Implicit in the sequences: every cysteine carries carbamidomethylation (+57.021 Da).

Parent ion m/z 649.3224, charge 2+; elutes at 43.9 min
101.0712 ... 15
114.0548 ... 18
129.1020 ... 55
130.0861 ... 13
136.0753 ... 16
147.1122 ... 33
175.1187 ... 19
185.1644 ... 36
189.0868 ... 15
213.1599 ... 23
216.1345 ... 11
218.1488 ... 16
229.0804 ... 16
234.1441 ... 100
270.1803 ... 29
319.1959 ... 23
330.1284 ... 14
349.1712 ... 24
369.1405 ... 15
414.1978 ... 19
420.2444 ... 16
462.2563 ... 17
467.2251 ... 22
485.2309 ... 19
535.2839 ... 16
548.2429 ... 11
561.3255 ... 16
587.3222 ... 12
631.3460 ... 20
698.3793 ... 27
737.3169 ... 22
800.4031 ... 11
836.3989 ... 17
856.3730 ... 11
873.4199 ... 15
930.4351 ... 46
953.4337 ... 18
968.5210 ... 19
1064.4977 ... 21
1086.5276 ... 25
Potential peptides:
* [Acetyl]-ADTGNVHVIDSK, very high
Modifications: acetylation on the N-terminus | Chemical formula: C54H88N16O21 | Share of listed intensity explained: 57% | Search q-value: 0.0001 | Protein: Thioredoxin domain-containing protein (AXG93_4905s1230, A0A176VJ31)
Matched peaks: {"114.0548": "b1", "129.1020": "y1-H2O", "130.0861": "y1-NH3", "147.1122": "y1", "185.1644": "int(VI-CO)", "213.1599": "int(VI)", "216.1345": "y2-H2O", "229.0804": "b2", "234.1441": "y2", "330.1284": "b3", "349.1712": "y3", "369.1405": "b4-H2O", "462.2563": "y4", "535.2839": "y10++", "561.3255": "y5", "698.3793": "y6", "737.3169": "b7", "836.3989": "b8", "968.5210": "y9", "1064.4977": "b10"}

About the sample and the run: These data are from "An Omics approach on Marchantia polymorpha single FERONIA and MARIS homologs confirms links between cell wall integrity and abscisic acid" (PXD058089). Organism(s): Marchantia polymorpha. Sample conditions: run type: fraction series; material: thallus with rhizoids; pooled conditions: Tak-1, Tak-2, Mpfer-1, Mpmri-1; extract: strong cation exchange fractionation; fraction: SCX fraction 5. The digest was prepared with trypsin. Mass spectrometer: Q Exactive Plus. Fragmentation method: HCD.